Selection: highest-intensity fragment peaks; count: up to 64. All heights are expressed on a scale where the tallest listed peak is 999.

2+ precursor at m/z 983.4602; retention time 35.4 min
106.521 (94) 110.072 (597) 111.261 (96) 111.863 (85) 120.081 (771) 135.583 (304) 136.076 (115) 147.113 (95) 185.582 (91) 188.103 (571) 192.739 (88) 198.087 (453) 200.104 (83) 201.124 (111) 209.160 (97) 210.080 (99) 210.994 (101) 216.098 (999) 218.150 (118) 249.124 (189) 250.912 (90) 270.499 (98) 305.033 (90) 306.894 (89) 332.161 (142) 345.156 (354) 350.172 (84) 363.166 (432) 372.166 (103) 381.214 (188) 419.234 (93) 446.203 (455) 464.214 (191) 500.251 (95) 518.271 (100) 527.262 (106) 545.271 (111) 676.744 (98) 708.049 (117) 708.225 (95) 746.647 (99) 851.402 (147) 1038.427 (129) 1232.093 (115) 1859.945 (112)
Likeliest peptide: NTFTVAQSEHFDAHYAK
Match confidence: 0.99
Could also be: none in contention
Modified residues: none
Monoisotopic mass: 1964.9017 Da
Intensity explained: 72%
Cleavages seen: 8 of 16
Fragment annotation: 110.072 (immonium H); 120.081 (immonium F); 136.076 (immonium Y); 147.113 (y1); 188.103 (a2); 198.087 (b2-H2O); 200.104 (int(AQ)); 201.124 (y2-NH3); 216.098 (b2); 218.150 (y2); 249.124 (int(TF)); 332.161 (int(TFT-H2O)); 345.156 (b3-H2O); 350.172 (int(TFT)); 363.166 (b3); 372.166 (int(AHY)); 381.214 (y3); 446.203 (b4-H2O); 464.214 (b4); 518.271 (y4); 545.271 (b5-H2O); 851.402 (y7)

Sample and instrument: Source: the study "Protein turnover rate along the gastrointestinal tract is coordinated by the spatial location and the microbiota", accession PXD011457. Species sampled: Mus musculus. Sample conditions: fraction: SAX fraction pH 3. Enzyme: trypsin. The experiment used HCD for fragmentation.